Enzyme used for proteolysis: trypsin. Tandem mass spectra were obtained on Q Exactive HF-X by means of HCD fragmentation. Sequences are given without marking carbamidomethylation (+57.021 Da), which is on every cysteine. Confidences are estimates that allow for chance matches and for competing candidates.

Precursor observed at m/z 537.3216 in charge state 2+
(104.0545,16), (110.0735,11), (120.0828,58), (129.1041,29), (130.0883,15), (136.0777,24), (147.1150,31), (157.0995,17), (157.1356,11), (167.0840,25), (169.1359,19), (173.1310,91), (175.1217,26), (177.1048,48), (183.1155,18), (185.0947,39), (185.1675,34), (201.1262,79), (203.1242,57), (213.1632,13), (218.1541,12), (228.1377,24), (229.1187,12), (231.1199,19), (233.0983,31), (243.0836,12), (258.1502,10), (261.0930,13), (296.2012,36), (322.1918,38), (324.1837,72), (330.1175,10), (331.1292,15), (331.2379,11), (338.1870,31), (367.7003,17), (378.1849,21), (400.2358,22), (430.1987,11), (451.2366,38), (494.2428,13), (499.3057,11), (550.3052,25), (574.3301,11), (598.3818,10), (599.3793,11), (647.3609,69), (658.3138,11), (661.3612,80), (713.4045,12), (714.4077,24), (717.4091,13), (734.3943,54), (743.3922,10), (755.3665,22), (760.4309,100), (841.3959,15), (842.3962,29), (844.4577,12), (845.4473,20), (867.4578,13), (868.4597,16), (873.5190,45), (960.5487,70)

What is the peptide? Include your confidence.
1) ISIVSNEIAK, 0.99

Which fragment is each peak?
147.1150 y1; 218.1541 y2; 331.2379 y3; 574.3301 y5; 661.3612 y6; 760.4309 y7; 873.5190 y8; 960.5487 y9; 201.1262 b2; 129.1041 y1-H2O; 130.0883 y1-NH3; 183.1155 b2-H2O; 296.2012 b3-H2O; 173.1310 a2; 331.1292 int(SNE); 430.1987 int(VSNE)